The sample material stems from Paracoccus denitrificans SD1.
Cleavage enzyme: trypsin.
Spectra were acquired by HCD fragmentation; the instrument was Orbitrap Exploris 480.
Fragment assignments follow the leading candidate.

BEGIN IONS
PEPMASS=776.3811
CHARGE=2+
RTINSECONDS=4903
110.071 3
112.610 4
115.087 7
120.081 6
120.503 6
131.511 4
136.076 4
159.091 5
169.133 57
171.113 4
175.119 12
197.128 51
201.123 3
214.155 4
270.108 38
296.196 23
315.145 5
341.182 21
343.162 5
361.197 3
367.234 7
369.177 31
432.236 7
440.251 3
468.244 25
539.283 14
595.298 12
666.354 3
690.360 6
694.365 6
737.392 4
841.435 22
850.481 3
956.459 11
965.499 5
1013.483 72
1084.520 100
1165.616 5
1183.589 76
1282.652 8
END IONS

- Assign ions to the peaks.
  y_1 +R	175.12
y_2 +W	361.20
y_3 +A	432.24
y_4 +Y	595.30
y_5 +V	694.37
y_6 +F	841.44
y_7 +D	956.46
y_8 +G	1013.48
y_9 +A	1084.52
y_10 +V	1183.59
y_11 +V	1282.65
y_12 2+ +P	690.36
b_3 +GDP	270.11
b_4 +V	369.18
b_5 +V	468.24
b_6 +A	539.28
a_4	341.18
a_5	440.25
internal-PV-CO	169.13
internal-VA	171.11
internal-PV	197.13
internal-PVV	296.20
internal-VAGD	343.16
internal-PVVA	367.23
Imm-F	120.08
Imm-Y	136.08
Imm-W	159.09

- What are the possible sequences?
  {"GDPVVAGDFVYAWR": "99%"}

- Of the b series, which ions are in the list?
  b3, b4, b5 and b6.